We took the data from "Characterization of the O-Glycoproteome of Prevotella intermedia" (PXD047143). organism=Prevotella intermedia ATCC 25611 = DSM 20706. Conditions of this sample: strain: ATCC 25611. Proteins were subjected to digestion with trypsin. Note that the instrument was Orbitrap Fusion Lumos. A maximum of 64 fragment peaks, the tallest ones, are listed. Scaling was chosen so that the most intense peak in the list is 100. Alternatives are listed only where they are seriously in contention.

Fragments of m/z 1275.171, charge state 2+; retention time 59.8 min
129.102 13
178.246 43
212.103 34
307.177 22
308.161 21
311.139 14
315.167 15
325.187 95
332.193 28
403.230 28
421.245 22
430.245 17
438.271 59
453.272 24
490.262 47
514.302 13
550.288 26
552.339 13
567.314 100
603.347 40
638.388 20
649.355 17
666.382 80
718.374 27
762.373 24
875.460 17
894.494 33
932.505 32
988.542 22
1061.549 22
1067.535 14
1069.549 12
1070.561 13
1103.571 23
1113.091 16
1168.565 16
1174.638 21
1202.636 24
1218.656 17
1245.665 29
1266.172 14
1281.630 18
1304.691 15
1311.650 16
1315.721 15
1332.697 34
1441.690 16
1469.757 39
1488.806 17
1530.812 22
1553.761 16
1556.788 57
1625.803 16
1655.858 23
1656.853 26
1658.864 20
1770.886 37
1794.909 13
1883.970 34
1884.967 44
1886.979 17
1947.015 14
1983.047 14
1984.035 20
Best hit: NPLLEVIDVSHSALETLDLSANAK (firm, 99%)
Chemical formula: C111H185N29O39 | Matched intensity: 74%
Marked peaks:
ion	m/z
y1-H2O	129.10
b2	212.10
b3-H2O	307.18
b3-NH3	308.16
y3-NH3	315.17
b3	325.19
y3	332.19
y4	403.23
b4-NH3	421.25
b4	438.27
int. PLLE	453.27
y5	490.26
b5-NH3	550.29
int. PLLEV	552.34
b5	567.31
y6	603.35
a6	638.39
b6-NH3	649.36
b6	666.38
y7	718.37
b8	894.49
y9	932.51
y10	1061.55
y21^2+	1113.09
y11	1174.64
y12	1245.67
p-H2O^2+	1266.17
b12	1304.69
y13	1332.70
y14	1469.76
b14	1488.81
y15	1556.79
y16	1655.86
y16 13C	1656.85
y17	1770.89
y18	1883.97
y18 13C	1884.97
b18	1947.02
y19	1983.05
y19 13C	1984.04
Probably mixed in: YFTPVFGLAIEGNAYFSNKPWK/2 at m/z 1275.14, with b2 311.14, y3 430.25, y8 1069.55, y11 1311.65, y16 1794.91